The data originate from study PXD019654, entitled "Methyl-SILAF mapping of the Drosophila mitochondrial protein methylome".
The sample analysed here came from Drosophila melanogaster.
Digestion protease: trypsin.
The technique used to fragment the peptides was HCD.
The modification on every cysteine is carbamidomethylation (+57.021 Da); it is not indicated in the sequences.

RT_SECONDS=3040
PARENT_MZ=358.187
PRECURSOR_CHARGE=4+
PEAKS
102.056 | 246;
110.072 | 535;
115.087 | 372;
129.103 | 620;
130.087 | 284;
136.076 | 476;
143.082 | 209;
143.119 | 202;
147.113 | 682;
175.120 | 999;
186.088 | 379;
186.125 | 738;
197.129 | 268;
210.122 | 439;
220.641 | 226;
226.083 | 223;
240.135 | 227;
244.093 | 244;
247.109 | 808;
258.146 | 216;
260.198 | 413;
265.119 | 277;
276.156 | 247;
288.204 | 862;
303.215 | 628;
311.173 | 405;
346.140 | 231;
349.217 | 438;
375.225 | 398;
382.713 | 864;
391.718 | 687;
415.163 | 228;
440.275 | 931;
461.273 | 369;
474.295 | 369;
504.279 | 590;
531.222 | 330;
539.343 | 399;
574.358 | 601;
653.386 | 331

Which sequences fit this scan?
EYANAVENVHKR
Certainty: very strong
Next best: none

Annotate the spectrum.
* 102.06 = a1
* 110.07 = imm(H)
* 136.08 = imm(Y)
* 175.12 = y1
* 220.64 = y3²⁺
* 265.12 = a2
* 303.22 = y2
* 346.14 = b3-H2O
* 382.71 = y6-H2O²⁺
* 391.72 = y6²⁺
* 440.28 = y3
* 531.22 = b5-H2O
* 539.34 = y4
* 653.39 = y5

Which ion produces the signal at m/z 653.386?
m/z 653.386 = y5; the last 5 residues (NVHKR), charge 1+.